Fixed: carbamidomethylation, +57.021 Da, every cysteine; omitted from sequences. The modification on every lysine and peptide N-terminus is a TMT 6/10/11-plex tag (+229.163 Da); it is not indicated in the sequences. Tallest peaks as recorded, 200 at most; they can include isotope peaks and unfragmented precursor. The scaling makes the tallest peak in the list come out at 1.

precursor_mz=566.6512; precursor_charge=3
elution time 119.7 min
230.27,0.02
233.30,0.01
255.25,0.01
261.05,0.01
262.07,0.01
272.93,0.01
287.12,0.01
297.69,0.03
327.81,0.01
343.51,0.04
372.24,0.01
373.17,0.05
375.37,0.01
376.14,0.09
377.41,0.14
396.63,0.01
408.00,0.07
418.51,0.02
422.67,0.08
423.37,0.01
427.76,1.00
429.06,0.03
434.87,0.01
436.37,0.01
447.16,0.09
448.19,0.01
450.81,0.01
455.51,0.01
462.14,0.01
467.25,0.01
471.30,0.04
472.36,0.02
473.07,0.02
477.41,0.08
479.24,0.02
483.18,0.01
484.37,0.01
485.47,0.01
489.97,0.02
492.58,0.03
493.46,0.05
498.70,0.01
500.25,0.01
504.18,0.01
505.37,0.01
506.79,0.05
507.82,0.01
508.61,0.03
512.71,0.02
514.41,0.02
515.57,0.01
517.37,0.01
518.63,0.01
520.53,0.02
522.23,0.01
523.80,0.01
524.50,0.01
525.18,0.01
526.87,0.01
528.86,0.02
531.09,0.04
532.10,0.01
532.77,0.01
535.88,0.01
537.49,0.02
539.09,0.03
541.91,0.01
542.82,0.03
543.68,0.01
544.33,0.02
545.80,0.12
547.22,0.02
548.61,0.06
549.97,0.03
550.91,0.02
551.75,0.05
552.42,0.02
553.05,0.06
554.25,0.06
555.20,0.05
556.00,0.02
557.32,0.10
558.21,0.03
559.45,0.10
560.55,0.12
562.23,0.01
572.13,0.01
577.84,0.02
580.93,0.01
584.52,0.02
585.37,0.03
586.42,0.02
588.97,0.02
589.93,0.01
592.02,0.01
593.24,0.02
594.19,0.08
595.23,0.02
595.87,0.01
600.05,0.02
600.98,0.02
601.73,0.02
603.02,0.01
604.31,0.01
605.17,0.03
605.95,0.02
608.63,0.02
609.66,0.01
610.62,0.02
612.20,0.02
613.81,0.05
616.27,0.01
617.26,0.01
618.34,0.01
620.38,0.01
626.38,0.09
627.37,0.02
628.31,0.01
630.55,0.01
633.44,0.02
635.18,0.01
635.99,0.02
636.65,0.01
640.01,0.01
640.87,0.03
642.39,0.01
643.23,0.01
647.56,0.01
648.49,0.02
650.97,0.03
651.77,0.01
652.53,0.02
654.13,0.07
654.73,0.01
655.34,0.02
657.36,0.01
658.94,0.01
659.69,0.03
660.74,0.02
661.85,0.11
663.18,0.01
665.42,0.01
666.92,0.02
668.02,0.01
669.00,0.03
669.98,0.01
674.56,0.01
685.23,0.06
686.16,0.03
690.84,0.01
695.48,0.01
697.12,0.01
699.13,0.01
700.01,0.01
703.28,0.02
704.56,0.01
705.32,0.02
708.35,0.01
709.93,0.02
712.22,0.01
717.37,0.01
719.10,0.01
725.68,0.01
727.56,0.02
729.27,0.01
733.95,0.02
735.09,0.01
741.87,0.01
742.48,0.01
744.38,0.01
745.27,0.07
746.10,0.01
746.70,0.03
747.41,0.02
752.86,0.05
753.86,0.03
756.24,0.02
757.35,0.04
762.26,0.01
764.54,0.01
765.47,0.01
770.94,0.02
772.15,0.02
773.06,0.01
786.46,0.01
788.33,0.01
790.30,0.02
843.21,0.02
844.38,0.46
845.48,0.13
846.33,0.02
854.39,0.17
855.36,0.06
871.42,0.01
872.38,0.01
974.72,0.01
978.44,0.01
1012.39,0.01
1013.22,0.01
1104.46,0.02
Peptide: EIICVPYM[Oxidation]AK, uncertain, 50%; else ELICVPYM[Oxidation]AK, uncertain, 50%
Annotated peaks (top candidate): y1 at 376.14, b5²⁺ at 422.67, y5²⁺ at 427.76, y2 at 447.16, y2 13C at 448.19, a3 or y7²⁺ at 557.32, prec-H2O³⁺ at 560.55, b3 at 585.37, y3 at 594.19, y3 13C at 595.23, y8²⁺ at 613.81, b8²⁺ at 626.38, b9²⁺ at 661.85, b4 at 745.27, b4 13C at 746.10, y4 at 757.35, b5 at 844.38, b5 13C at 845.48, y5 at 854.39, y5 13C at 855.36

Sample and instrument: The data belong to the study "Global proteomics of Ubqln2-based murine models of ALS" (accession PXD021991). Species listed for the study: Homo sapiens and Mus musculus. Sample conditions: material: hippocampus; tmt channels: Ubqln2 knockout and wild type littermates mixed; method: TMT10-plex SPS-MS3, Orbitrap Fusion; fraction: 11. Cleaved with trypsin. The fragmentation method was CID. MS2 resolution: low (0.5 m/z tolerance).